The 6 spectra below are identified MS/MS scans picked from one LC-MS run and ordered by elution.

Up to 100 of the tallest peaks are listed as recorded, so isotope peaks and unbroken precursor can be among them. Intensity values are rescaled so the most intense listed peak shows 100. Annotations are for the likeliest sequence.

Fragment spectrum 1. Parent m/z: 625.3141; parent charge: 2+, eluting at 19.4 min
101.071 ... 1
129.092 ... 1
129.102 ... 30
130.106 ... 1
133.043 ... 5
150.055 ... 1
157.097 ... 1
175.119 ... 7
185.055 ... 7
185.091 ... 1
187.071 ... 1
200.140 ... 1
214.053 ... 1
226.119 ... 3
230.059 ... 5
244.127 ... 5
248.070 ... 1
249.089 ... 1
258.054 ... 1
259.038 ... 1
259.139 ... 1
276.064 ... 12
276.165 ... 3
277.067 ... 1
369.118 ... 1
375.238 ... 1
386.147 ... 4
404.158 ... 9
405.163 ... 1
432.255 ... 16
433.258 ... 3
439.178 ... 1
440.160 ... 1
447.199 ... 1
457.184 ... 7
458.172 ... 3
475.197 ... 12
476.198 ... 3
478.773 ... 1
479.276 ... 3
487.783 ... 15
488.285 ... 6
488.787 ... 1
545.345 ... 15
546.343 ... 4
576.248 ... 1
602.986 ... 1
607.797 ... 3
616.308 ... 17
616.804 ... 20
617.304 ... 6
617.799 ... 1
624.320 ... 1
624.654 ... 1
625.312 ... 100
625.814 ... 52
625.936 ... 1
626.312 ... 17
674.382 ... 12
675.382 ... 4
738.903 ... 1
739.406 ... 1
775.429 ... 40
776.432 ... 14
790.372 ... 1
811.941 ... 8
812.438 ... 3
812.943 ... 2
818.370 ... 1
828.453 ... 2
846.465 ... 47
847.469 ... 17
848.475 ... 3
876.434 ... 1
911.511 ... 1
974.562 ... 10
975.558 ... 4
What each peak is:
int. GV-CO	129.102
int. GV-CO 13C	130.106
a_1	133.043
int. GV	157.097
y_1	175.119
int. KA	200.140
int. DK	244.127
a_2	248.070
b_2-H2O	258.054
y_2-NH3	259.139
b_2	276.064
y_2	276.165
b_2 13C	277.067
y_3	375.238
b_3-H2O	386.147
b_3	404.158
b_3 13C	405.163
y_4	432.255
y_4 13C	433.258
a_4	447.199
b_4-H2O	457.184
b_4-NH3	458.172
b_4	475.197
b_4 13C	476.198
y_9-H2O 2+	478.773
y_9-NH3 2+	479.276
y_9 2+	487.783
y_9 2+ 13C	488.285
y_9 2+ 13C2	488.787
y_5	545.345
y_5 13C	546.343
b_5	576.248
precursor-H2O 2+	616.308
precursor-NH3 2+	616.804
precursor-NH3 2+ 13C	617.304
precursor 2+	625.312
precursor 2+ 13C	625.814
precursor 2+ 13C2	626.312
y_6	674.382
y_6 13C	675.382
y_7	775.429
y_7 13C	776.432
a_7	790.372
b_7	818.370
y_8-H2O	828.453
y_8	846.465
y_8 13C	847.469
y_8 13C2	848.475
y_9	974.562
y_9 13C	975.558
Interpretation: C[Carbamidomethyl]DKATEIGVTR
Conf.: 0.99
Other candidates: none in contention
Modified residues: carbamidomethylation on C1 | Intensity explained: 91% | Backbone bonds with an ion: 9 of 10 | Protein: Chitin-binding type-2 domain-containing protein (100122740, A0A7M7HDI1) | Precursor neutral mass: 1248.614 Da

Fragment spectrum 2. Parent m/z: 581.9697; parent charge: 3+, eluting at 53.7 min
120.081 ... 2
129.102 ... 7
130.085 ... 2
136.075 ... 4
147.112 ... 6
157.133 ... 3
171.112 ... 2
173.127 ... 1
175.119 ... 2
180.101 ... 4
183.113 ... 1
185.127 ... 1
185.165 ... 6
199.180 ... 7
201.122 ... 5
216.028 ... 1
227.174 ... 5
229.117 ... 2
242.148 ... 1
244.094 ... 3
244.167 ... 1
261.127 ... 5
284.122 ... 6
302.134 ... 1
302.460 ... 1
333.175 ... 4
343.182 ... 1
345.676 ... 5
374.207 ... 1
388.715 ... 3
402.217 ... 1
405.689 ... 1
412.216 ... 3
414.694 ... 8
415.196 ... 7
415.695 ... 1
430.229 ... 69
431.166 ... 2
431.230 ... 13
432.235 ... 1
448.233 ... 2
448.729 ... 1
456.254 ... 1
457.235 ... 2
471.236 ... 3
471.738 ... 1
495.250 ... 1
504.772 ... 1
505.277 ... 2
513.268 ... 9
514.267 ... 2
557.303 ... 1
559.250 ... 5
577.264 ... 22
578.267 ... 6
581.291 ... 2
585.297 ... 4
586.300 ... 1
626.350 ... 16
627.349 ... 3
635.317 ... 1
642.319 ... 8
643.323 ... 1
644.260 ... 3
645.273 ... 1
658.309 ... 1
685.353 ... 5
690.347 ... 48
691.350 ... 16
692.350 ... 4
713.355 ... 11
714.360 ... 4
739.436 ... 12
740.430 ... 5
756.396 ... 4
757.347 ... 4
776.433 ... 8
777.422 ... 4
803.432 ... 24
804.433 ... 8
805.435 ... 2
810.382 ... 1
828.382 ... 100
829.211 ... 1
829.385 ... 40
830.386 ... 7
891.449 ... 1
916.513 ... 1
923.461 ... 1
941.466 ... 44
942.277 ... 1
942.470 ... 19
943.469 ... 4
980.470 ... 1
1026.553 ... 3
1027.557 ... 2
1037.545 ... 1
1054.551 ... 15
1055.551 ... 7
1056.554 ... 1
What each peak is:
y_1-H2O	129.102
y_1-NH3	130.085
y_1	147.112
a_2	157.133
b_2	185.127
int. LL-CO	199.180
int. DL-CO	201.122
int. LL	227.174
int. DL	229.117
int. GAD	244.094
int. IM[Oxidation]	261.127
int. PGE	284.122
y_3	333.175
y_6 2+	345.676
int. LIM[Oxidation]	374.207
y_7 2+	402.217
b_8-H2O 2+	405.689
y_4-H2O	412.216
b_8 2+	414.694
b_8 2+ 13C	415.196
b_8 2+ 13C2	415.695
y_4	430.229
y_4 13C	431.230
y_4 13C2	432.235
b_4	456.254
b_9 2+	471.236
b_9 2+ 13C	471.738
y_5-CH4SO	513.268
y_5-CH4SO 13C	514.267
a_5	557.303
y_5-H2O	559.250
y_5	577.264
y_5 13C	578.267
b_5	585.297
b_5 13C	586.300
y_6-CH4SO	626.350
y_6-CH4SO 13C	627.349
b_6	642.319
b_6 13C	643.323
y_6	690.347
y_6 13C	691.350
y_6 13C2	692.350
b_7	713.355
b_7 13C	714.360
y_7-CH4SO	739.436
y_7	803.432
y_7 13C	804.433
y_7 13C2	805.435
b_8	828.382
b_8 13C	829.385
b_8 13C2	830.386
y_8	916.513
b_9-H2O	923.461
b_9	941.466
b_9 13C	942.470
b_9 13C2	943.469
a_10	1026.553
a_10 13C	1027.557
b_10	1054.551
b_10 13C	1055.551
b_10 13C2	1056.554
Interpretation: ALRDEGADLLIM[Oxidation]PGEK
Conf.: 0.99
Other candidates: none in contention
Modified residues: oxidation on M12 | Intensity explained: 88% | Backbone bonds with an ion: 12 of 15 | Protein: Transferrin (A0A7M7QMN1) | Precursor neutral mass: 1742.887 Da

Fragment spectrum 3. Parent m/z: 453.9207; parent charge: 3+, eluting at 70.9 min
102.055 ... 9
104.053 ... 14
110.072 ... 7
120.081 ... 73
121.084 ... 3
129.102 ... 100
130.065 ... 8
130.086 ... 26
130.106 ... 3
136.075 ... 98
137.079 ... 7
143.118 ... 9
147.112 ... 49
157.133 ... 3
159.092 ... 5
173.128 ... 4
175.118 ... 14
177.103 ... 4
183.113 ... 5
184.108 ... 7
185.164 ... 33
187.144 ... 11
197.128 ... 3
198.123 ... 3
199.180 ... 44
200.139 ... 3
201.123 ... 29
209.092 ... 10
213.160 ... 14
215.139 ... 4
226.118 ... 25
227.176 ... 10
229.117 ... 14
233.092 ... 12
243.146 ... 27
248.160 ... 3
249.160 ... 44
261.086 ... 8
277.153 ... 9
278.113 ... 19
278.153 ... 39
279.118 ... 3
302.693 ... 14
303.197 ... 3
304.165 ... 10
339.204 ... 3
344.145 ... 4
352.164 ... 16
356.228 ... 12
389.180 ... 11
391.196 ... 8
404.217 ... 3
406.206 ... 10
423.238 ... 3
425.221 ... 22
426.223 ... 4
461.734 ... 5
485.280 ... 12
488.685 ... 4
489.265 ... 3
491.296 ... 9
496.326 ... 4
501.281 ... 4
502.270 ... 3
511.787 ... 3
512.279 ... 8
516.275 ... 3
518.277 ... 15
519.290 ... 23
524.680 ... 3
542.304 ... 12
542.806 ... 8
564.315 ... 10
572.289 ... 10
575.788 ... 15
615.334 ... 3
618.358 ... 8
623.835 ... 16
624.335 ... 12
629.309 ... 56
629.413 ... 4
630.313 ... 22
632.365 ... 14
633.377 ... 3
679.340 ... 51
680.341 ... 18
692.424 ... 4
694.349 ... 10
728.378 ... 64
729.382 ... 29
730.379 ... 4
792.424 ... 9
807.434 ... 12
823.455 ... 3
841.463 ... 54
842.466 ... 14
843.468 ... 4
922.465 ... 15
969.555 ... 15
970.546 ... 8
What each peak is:
immonium M	104.053
immonium F	120.081
immonium F 13C	121.084
y_1-H2O	129.102
y_1-NH3	130.086
y_1-H2O 13C	130.106
immonium Y	136.075
immonium Y 13C	137.079
y_1	147.112
int. IV-CO	185.164
int. IV	213.160
int. NK	243.146
a_2	249.160
b_2	277.153
int. YN	278.113
y_2	278.153
int. YN 13C	279.118
int. VGF	304.165
int. GFF	352.164
int. NKI	356.228
b_3	391.196
int. YNK	406.206
y_3	425.221
y_3 13C	426.223
y_8 2+	485.280
a_4	491.296
b_4-H2O	501.281
b_4-NH3	502.270
b_4	519.290
y_9 2+	542.304
y_9 2+ 13C	542.806
y_4	572.289
y_10 2+	623.835
y_10 2+ 13C	624.335
y_5	629.309
y_5 13C	630.313
y_6	728.378
y_6 13C	729.382
y_6 13C2	730.379
y_7	841.463
y_7 13C	842.466
y_7 13C2	843.468
y_8	969.555
Interpretation: IYNKIVGFFMK
Conf.: 0.99
Other candidates: none in contention
Modified residues: none | Intensity explained: 66% | Backbone bonds with an ion: 10 of 10 | Protein: Uncharacterized protein (A0A7M7TCF4) | Precursor neutral mass: 1358.740 Da

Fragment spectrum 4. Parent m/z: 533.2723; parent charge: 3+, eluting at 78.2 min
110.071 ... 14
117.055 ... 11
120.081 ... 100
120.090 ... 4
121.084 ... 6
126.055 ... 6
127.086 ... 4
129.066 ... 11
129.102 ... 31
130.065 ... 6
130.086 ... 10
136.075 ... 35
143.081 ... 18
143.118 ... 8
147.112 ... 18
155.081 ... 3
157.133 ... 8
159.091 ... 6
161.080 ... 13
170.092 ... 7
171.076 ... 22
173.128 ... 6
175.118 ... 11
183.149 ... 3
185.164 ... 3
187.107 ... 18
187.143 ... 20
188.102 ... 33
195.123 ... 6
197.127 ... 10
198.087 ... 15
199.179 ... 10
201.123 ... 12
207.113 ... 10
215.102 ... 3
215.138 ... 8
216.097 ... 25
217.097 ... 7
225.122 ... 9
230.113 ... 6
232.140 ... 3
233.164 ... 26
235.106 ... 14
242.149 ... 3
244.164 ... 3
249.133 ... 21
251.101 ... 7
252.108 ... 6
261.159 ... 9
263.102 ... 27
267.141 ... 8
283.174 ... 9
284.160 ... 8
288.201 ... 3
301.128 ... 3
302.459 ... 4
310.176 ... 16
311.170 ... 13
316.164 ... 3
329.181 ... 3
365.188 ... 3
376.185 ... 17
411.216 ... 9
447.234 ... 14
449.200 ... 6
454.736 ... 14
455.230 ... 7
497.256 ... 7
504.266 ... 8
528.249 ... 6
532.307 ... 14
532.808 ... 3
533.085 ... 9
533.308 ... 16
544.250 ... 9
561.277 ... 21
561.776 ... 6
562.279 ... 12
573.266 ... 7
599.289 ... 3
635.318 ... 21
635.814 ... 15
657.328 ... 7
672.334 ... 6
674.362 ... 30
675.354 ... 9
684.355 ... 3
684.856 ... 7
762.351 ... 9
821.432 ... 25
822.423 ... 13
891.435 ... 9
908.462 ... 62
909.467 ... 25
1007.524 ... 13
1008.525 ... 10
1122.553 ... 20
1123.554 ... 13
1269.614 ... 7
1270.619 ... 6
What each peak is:
immonium H	110.071
immonium F	120.081
immonium F 13C	121.084
y_1-H2O	129.102
y_1-NH3	130.086
immonium Y	136.075
y_1	147.112
int. VS	187.107
int. TI-CO	187.143
a_2	188.102
int. TI-H2O	197.127
b_2-H2O	198.087
int. SF-CO	207.113
int. DV	215.102
int. TI	215.138
b_2	216.097
int. SF-H2O	217.097
int. IF-CO	233.164
int. SF	235.106
int. NH	252.108
int. IF	261.159
int. FD	263.102
int. HY	301.128
y_2	310.176
b_3-H2O	311.170
b_3	329.181
int. IFD	376.185
y_6 2+	411.216
y_3	447.234
int. FDVS	449.200
y_7 2+	454.736
y_8 2+	504.266
y_4-NH3	544.250
y_4	561.277
y_4 13C	562.279
b_5-H2O	573.266
y_10 2+	635.318
y_10 2+ 13C	635.814
y_5-NH3	657.328
b_6-H2O	672.334
y_5	674.362
y_6	821.432
y_7-NH3	891.435
y_7	908.462
y_7 13C	909.467
y_8	1007.524
y_8 13C	1008.525
y_9	1122.553
y_9 13C	1123.554
y_10	1269.614
y_10 13C	1270.619
Interpretation: NTIFDVSFLNHYK
Conf.: 0.99
Other candidates: none in contention
Modified residues: none | Intensity explained: 70% | Backbone bonds with an ion: 11 of 12 | Precursor neutral mass: 1596.795 Da

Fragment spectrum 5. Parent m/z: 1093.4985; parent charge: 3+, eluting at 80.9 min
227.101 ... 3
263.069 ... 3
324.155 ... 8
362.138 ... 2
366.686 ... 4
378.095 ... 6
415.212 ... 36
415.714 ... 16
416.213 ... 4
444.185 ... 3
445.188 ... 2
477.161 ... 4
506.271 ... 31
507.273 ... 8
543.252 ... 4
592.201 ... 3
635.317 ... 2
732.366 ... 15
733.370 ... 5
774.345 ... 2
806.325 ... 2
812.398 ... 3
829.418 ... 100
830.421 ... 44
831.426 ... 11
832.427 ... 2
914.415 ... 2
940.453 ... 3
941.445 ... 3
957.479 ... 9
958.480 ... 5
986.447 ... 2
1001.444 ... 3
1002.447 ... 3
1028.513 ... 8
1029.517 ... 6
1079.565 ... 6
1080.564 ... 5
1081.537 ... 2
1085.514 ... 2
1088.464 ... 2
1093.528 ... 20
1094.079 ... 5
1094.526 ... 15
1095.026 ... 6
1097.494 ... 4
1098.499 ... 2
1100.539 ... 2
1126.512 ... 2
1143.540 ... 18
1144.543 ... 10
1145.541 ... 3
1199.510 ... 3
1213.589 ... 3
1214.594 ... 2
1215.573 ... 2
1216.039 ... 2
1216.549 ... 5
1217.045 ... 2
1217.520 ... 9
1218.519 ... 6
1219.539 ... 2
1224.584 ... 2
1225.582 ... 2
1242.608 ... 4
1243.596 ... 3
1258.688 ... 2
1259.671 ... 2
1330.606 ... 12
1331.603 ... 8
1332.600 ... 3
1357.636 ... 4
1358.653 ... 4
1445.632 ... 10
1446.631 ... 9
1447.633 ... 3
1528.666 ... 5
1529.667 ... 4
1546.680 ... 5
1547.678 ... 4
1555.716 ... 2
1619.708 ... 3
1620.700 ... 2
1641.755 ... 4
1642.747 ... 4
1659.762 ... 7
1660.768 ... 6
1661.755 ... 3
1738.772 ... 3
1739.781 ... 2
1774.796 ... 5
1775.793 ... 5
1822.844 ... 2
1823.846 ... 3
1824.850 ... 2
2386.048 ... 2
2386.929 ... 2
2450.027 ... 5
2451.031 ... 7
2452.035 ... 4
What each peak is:
int. PE	227.101
int. DM[Oxidation]	263.069
int. PPE	324.155
int. M[Oxidation]DV	362.138
y_6 2+	366.686
int. DM[Oxidation]D	378.095
y_7 2+	415.212
y_7 2+ 13C	415.714
y_7 2+ 13C2	416.213
b_4	444.185
int. DM[Oxidation]DV	477.161
y_4	506.271
y_4 13C	507.273
b_5	543.252
y_5	635.317
y_6	732.366
y_6 13C	733.370
y_7-NH3	812.398
y_7	829.418
y_7 13C	830.421
y_7 13C2	831.426
y_7 13C3	832.427
b_8	914.415
y_8-NH3	940.453
y_8	957.479
y_8 13C	958.480
b_9	1001.444
b_9 13C	1002.447
y_9	1028.513
y_9 13C	1029.517
y_10-NH3	1126.512
y_10	1143.540
y_10 13C	1144.543
y_10 13C2	1145.541
b_11-H2O	1199.510
b_11	1217.520
b_11 13C	1218.519
y_11	1242.608
b_12	1330.606
b_12 13C	1331.603
b_12 13C2	1332.600
y_12	1357.636
b_13	1445.632
b_13 13C	1446.631
b_13 13C2	1447.633
b_14-H2O	1528.666
b_14-H2O 13C	1529.667
b_14	1546.680
b_14 13C	1547.678
y_14	1619.708
y_14 13C	1620.700
b_15-H2O	1641.755
b_15-H2O 13C	1642.747
b_15	1659.762
b_15 13C	1660.768
b_16	1774.796
b_16 13C	1775.793
b_22-CH4SO	2386.048
b_22	2450.027
b_22 13C	2451.031
b_22 13C2	2452.035
Interpretation: AADWVFSHSSELDTLDM[Oxidation]DVDAQPPEPSFR
Conf.: 0.90
Other candidates: none in contention
Modified residues: oxidation on M17 | Intensity explained: 79% | Backbone bonds with an ion: 19 of 28 | Protein: Ubiquitin carboxyl-terminal hydrolase (100122689, A0A7M7TC85) | Precursor neutral mass: 3277.474 Da

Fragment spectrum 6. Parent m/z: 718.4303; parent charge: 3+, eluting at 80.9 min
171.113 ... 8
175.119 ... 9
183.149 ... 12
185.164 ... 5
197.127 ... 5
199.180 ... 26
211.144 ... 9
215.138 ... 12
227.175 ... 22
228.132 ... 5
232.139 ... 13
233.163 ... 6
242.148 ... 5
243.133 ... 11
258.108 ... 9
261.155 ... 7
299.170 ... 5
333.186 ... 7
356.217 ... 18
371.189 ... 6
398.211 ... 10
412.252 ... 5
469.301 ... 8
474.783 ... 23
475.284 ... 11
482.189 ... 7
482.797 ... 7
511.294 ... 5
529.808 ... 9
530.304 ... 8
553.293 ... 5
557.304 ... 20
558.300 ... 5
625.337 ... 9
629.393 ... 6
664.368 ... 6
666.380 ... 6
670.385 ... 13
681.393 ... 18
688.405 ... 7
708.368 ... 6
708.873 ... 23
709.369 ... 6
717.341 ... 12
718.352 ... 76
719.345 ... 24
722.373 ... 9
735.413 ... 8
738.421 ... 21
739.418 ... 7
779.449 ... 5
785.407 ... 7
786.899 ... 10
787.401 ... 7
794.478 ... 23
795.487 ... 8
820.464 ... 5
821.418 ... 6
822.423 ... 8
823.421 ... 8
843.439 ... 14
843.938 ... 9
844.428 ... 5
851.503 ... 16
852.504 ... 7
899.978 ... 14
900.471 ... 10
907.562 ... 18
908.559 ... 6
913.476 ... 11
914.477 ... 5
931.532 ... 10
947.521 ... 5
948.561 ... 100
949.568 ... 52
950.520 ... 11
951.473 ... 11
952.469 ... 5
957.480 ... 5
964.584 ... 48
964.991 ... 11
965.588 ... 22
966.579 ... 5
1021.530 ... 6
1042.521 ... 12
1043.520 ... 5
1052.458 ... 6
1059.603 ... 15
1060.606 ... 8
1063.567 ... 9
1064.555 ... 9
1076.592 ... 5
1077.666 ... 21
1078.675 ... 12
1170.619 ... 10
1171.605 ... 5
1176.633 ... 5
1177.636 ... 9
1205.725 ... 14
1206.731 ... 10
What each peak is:
y_2	261.155
int. GLQ	299.170
y_3	398.211
int. LGLQ	412.252
y_8 2+	474.783
y_8 2+ 13C	475.284
b_9 2+	482.797
y_4	511.294
int. PDVQL	553.293
y_5	625.337
b_6-NH3	664.368
int. PDVQLL	666.380
b_6	681.393
y_6	738.421
y_6 13C	739.418
b_7	794.478
b_7 13C	795.487
y_7	851.503
y_7 13C	852.504
b_8	907.562
b_8 13C	908.559
y_8-NH3	931.532
y_8	948.561
y_8 13C	949.568
b_9	964.584
b_9 13C	965.588
y_9-NH3	1059.603
y_9-NH3 13C	1060.606
b_10	1077.666
b_10 13C	1078.675
b_11	1205.725
b_11 13C	1206.731
Interpretation: KPDVQLLLGLQPLLNLHNK
Conf.: 0.99
Other candidates: none in contention
Modified residues: none | Intensity explained: 44% | Backbone bonds with an ion: 12 of 18 | Precursor neutral mass: 2152.269 Da
Looks chimeric with: ILELIESSVKEGADLPLDGR [z=3] - y_1 175.119, b_2 227.175, y_2 232.139, b_3 356.217, b_4 469.301, y_5 557.304, y_6 670.385, y_7 785.407, y_9 913.476

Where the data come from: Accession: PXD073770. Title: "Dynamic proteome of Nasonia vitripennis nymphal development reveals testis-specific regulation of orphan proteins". This sample is of Nasonia vitripennis origin. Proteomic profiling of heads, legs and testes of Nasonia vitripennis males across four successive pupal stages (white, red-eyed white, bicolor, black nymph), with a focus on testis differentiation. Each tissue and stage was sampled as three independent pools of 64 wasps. The protease here was trypsin. These spectra were measured on Q Exactive HF.